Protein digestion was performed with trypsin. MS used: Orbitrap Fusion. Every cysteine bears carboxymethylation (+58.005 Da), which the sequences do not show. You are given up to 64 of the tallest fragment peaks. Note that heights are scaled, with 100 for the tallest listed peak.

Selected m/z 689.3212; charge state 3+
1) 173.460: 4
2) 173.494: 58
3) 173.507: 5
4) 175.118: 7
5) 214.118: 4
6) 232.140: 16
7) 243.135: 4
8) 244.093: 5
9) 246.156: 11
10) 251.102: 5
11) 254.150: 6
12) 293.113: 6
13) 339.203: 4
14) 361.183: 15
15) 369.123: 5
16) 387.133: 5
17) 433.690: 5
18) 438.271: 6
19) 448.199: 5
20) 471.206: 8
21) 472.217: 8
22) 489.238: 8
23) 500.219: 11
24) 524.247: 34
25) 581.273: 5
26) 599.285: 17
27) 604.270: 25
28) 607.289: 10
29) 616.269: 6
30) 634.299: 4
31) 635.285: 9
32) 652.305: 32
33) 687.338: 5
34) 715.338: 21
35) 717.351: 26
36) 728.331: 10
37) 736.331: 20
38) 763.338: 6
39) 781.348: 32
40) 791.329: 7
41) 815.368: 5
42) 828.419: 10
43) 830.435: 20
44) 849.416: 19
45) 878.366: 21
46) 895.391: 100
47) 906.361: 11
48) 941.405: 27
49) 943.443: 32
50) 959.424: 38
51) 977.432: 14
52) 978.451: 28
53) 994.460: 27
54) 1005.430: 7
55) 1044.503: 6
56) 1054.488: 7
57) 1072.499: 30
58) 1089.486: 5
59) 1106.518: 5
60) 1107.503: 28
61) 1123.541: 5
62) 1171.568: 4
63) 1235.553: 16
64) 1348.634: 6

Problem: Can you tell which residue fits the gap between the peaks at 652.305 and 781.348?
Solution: A gap of 129.043 fits glutamate (E), residue mass 129.043.

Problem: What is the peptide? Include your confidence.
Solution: CPQLVESSGLVNEQYEGR
Confidence: near certain, 99%

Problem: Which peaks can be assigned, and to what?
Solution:
y7 895.391
b9 959.424
y4 524.247
y6 781.348
y5 652.305
b10 1072.499
b9-H2O 941.405
y8 994.460
y7-NH3 878.366
b5 599.285
y2 232.140
y3 361.183
y8-NH3 977.432
b4 500.219
b6 728.331
y5-NH3 635.285
y1 175.118
b10-H2O 1054.488
a10 1044.503
internal PQLV 438.271
internal YE 293.113
y6-H2O 763.338
b7 815.368
internal NE 244.093
y7++ 448.199
b3-H2O 369.123
b5-H2O 581.273
b3 387.133
y5-H2O 634.299
internal PQL 339.203
b11 1171.568
internal VN 214.118
Probably mixed in: RAEDGSVIDYELIDQDAR/3 at m/z 689.00, with y2 246.156, b4 472.217, y5 604.270, b6 616.269, b7 715.338, y6 717.351, b8 828.419, y7 830.435, b9 943.443, b10 1106.518, b11 1235.553, b12 1348.634